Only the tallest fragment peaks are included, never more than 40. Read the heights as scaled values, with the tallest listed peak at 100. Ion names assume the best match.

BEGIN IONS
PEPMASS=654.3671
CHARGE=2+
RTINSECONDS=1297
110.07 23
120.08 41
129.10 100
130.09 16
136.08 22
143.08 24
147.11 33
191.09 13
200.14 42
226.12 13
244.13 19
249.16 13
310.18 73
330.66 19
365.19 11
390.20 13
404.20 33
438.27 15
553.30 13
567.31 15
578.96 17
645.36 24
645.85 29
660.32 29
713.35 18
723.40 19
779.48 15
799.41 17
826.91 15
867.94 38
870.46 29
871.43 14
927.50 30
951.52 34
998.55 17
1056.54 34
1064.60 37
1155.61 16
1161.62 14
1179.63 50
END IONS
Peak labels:
ion	m/z
y1 +K	147.11
y2 +Y	310.18
y3 +K	438.27
y4 +E	567.31
y6 +VL	779.48
y8 +GD	951.52
y9 +L	1064.60
y10 +D	1179.63
b2 +KD	244.13
b8	870.46
b9 +K	998.55
b10 +Y	1161.62
y1-H2O	129.10
y1-NH3	130.09
b2-H2O	226.12
b7-H2O	723.40
precursor-H2O(2+)	645.36
precursor-NH3(2+)	645.85
imm. Y	136.08
Top hit: KDLGDVLEKYK
Confidence in the match: almost certain, 99%
Runners-up: n/a
PTMs: none
Chemical formula: C59H98N14O19
Monoisotopic mass: 1306.7133 Da
Error: +4.9 ppm
Backbone bonds with an ion: 8 of 10
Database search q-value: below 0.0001
Protein match: Phosphoribosylaminoimidazole-succinocarboxamide synthase (purC, Q6LZT3)
Order taken from the database: G4-D5, V6-L7

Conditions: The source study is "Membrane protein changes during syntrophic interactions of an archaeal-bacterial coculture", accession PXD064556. Organisms in this study: Nitratidesulfovibrio vulgaris str. Hildenborough and Methanococcus maripaludis S2. The sample: treatment: monoculture; material: whole cells; medium: CCMA medium, anaerobic, 37 °C; time: stationary phase. Cleavage enzyme: trypsin. Fragmentation was carried out by HCD, with Orbitrap Exploris 480 as the instrument.